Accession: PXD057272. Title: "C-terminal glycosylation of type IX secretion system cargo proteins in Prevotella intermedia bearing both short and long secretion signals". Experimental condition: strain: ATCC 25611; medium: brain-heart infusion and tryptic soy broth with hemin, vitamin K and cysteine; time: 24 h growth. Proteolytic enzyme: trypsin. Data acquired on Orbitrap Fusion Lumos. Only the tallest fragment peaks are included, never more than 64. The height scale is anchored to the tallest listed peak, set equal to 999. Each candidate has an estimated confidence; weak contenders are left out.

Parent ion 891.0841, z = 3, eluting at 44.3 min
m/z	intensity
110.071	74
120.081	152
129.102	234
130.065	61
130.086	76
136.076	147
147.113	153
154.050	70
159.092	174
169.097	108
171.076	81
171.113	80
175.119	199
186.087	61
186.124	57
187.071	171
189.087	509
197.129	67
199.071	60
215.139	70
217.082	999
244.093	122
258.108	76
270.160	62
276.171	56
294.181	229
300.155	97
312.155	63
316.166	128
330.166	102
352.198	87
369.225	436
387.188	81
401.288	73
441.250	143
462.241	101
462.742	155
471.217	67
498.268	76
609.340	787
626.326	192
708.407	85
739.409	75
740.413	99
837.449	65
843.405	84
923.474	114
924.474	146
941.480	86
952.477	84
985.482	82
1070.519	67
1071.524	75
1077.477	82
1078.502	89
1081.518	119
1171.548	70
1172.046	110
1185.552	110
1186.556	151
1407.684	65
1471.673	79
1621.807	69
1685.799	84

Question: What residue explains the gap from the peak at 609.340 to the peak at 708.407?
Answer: Delta = 99.067; match: valine (V) (residue mass 99.068).

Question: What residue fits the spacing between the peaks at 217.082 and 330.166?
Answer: The two peaks differ by 113.084; this matches leucine or isoleucine (L/I), residue mass 113.084.

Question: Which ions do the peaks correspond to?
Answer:
217.082  b2
609.340  y5
189.087  a2
129.102  y1-H2O
294.181  y2
187.071  int GE
147.113  y1
120.081  imm. F
441.250  y3
316.166  int PAF
244.093  int GEG
1081.518  y9
1172.046  y21++ iso1
169.097  int PA
330.166  b3
300.155  int ELG
708.407  y6
843.405  y14++
952.477  y8
1685.799  y14
985.482  y17++
387.188  b4
171.113  int LG
1471.673  y12
130.086  y1-NH3
258.108  int GEA
1171.548  y21++
215.139  int TL
1621.807  y14-CH4SO
197.129  int VP
1407.684  y12-CH4SO
837.449  y7
312.155  b3-H2O
186.087  int AN
199.071  b2-H2O
276.171  y2-H2O

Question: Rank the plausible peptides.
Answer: SELGEGEANVTLDM(+15.99)KEDEVPAFFK (secure)